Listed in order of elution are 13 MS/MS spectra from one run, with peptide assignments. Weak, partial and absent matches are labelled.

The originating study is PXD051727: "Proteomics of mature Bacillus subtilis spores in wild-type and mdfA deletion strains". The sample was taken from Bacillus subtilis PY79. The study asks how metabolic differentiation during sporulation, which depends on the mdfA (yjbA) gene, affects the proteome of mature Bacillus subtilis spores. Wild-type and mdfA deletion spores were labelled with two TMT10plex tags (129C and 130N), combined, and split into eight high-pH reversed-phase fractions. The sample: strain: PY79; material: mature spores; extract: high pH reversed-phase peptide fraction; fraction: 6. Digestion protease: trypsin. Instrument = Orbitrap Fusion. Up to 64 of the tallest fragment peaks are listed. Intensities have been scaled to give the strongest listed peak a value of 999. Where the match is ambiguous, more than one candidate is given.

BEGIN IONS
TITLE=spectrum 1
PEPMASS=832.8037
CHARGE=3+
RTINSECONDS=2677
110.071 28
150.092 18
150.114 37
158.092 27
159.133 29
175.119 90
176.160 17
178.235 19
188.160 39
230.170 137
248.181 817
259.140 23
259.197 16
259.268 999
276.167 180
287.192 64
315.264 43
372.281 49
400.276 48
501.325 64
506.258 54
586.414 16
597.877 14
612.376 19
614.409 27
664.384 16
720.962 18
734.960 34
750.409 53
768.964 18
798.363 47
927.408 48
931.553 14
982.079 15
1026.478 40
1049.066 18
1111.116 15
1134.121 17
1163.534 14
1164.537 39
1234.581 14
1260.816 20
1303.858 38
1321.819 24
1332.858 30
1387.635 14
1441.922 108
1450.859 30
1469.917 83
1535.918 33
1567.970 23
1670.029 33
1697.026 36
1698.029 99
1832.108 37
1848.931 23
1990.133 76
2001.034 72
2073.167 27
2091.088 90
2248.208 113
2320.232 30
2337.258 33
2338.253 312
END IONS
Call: no peptide assigned

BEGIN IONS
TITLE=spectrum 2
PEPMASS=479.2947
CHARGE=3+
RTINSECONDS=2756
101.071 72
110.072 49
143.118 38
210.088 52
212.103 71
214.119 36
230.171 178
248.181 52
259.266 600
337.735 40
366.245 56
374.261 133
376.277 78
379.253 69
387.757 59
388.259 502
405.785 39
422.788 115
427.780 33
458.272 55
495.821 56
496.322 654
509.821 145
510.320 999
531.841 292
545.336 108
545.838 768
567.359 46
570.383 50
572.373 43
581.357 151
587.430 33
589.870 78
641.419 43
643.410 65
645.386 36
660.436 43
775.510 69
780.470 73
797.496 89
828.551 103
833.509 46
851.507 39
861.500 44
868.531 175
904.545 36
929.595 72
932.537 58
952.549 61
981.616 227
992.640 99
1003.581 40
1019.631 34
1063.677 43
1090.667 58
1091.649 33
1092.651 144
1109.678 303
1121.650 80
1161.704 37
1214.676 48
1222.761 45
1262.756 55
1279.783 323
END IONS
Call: none found

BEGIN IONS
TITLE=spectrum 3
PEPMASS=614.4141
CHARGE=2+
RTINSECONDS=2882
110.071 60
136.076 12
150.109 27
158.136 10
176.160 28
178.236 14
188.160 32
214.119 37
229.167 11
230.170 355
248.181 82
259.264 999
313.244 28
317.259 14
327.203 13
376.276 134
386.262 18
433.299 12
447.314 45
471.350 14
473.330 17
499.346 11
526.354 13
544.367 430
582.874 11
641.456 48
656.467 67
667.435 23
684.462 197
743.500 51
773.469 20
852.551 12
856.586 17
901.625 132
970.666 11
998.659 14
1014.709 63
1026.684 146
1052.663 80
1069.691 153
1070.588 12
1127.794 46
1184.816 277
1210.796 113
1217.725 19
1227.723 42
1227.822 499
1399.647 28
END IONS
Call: unidentified

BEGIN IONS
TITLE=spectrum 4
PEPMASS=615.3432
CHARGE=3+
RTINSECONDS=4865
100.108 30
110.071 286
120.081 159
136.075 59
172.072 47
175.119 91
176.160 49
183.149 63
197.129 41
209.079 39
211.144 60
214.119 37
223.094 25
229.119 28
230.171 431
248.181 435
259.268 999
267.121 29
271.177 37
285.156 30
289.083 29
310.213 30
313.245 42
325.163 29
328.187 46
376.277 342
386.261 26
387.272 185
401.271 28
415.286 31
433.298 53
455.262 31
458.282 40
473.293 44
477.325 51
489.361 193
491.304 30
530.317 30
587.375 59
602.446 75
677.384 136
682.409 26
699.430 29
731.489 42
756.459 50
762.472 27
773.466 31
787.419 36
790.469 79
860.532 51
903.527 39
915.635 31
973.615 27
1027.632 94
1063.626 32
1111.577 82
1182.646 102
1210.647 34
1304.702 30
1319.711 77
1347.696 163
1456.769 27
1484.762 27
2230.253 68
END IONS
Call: no reliable match

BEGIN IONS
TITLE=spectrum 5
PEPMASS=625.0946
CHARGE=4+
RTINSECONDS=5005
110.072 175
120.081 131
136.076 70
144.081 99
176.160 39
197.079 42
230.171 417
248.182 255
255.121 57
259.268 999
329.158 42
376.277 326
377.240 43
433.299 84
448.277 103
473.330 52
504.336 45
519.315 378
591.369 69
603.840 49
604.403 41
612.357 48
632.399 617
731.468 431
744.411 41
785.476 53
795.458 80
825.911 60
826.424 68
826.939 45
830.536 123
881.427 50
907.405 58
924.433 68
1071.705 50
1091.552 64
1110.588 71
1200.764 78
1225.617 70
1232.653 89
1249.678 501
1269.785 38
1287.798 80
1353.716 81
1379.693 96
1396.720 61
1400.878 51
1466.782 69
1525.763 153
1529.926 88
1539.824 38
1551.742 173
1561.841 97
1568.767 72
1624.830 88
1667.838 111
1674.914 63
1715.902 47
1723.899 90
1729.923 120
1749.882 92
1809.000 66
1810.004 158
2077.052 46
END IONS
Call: unassigned

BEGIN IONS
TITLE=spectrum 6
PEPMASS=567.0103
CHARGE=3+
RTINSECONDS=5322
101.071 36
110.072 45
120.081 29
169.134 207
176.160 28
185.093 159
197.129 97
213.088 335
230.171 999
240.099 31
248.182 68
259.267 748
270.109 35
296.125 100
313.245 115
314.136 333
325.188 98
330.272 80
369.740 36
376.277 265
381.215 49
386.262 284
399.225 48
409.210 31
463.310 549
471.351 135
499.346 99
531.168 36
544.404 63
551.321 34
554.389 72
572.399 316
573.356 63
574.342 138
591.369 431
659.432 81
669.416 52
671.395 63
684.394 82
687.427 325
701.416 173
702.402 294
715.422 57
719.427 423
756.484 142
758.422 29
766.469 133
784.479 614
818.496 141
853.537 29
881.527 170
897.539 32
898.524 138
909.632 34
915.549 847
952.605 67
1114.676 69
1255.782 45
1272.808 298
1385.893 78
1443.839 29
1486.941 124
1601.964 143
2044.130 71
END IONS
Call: unidentified

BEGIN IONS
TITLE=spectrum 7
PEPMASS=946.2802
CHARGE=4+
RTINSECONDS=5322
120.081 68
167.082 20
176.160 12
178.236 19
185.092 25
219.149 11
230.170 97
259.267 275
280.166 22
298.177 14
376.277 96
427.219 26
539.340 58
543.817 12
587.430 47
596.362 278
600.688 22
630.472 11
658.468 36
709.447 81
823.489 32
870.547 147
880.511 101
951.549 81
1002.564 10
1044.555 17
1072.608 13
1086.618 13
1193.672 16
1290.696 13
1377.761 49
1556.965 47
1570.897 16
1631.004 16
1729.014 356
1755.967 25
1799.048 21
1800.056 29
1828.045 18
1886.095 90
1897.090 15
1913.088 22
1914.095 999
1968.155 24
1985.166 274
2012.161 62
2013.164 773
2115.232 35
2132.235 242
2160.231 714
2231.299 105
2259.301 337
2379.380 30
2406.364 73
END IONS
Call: unidentified

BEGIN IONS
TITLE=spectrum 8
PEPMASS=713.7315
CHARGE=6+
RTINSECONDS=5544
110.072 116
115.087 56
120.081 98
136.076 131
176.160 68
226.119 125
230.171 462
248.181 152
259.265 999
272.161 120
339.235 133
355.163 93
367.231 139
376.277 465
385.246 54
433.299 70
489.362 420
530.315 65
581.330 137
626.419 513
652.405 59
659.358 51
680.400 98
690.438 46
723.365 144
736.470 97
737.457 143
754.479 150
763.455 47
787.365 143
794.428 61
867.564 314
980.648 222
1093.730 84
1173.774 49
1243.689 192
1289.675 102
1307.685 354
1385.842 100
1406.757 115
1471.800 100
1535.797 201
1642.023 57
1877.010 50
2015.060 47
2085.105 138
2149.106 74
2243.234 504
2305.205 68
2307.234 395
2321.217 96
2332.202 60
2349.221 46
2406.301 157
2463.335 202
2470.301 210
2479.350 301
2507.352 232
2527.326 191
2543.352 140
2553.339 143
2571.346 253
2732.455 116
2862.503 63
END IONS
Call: no confident match

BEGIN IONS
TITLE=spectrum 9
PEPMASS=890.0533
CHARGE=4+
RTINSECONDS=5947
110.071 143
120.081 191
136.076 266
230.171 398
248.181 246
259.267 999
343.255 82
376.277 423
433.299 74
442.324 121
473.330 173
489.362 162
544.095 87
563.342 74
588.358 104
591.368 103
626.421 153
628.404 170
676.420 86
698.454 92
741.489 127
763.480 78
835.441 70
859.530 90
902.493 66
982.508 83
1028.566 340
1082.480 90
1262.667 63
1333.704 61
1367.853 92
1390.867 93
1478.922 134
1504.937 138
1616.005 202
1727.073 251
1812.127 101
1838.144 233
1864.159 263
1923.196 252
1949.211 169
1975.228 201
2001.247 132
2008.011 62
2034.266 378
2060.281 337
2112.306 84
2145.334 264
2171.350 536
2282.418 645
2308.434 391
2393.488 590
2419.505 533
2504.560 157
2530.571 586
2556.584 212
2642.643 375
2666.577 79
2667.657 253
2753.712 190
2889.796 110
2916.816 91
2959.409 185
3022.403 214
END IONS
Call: [+229.1629]-IILGLYK[+229.1629]PTK[+229.1629]GK[+229.1629]VFYGEQDLK[+229.1629] with an M+1 precursor 0.40; none of these 0.60
Matched peaks: 120.081 is imm F, 136.076 is imm Y, 230.171 is cleaved tag, 343.255 is b1, 376.277 is y1, 489.362 is y2

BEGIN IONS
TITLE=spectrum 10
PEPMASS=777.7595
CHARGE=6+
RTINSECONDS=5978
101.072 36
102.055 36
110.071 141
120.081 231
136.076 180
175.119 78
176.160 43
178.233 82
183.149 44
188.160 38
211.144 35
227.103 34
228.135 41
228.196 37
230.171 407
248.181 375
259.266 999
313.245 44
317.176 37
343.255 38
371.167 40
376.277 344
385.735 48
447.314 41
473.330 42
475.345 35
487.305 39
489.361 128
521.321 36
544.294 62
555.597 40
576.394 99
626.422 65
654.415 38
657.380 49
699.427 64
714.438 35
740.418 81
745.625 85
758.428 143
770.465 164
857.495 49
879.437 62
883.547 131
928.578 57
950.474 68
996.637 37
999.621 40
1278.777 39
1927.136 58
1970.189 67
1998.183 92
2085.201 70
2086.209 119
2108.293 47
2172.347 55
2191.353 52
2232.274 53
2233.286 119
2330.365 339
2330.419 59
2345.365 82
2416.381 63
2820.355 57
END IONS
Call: unknown

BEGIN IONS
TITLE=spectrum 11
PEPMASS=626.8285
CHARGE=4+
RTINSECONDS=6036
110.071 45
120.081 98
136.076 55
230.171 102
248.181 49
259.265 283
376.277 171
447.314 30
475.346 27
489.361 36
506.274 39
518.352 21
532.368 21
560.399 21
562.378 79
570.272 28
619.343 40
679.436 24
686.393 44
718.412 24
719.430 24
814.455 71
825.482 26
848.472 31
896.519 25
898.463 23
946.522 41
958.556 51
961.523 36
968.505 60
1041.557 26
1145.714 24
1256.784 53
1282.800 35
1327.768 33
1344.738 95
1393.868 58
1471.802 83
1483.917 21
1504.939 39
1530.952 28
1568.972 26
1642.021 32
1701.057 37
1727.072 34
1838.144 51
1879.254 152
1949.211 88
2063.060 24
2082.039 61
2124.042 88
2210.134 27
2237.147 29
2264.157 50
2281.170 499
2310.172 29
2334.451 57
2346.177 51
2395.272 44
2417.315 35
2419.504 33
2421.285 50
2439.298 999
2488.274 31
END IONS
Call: unknown

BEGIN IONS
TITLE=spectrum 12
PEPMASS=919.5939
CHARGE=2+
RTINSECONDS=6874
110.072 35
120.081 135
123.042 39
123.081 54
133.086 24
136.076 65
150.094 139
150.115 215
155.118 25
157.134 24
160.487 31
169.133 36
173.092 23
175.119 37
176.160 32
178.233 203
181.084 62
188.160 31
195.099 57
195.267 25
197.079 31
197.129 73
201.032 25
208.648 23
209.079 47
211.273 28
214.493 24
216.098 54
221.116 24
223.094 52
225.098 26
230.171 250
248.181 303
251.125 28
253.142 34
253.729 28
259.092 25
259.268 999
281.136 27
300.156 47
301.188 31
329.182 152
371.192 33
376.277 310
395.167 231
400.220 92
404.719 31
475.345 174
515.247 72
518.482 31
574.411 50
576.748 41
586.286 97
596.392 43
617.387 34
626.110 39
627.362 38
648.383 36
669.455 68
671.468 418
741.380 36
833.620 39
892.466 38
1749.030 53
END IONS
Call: none found

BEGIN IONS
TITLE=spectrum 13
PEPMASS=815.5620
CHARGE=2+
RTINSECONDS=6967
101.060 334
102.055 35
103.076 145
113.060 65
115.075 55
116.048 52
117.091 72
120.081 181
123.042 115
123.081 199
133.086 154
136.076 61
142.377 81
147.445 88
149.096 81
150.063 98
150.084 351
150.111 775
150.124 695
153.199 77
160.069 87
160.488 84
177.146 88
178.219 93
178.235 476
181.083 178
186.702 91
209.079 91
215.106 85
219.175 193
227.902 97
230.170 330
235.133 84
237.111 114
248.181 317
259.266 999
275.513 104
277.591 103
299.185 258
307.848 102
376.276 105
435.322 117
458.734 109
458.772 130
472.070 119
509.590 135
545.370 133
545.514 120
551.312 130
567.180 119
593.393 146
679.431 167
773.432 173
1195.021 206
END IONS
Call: unidentified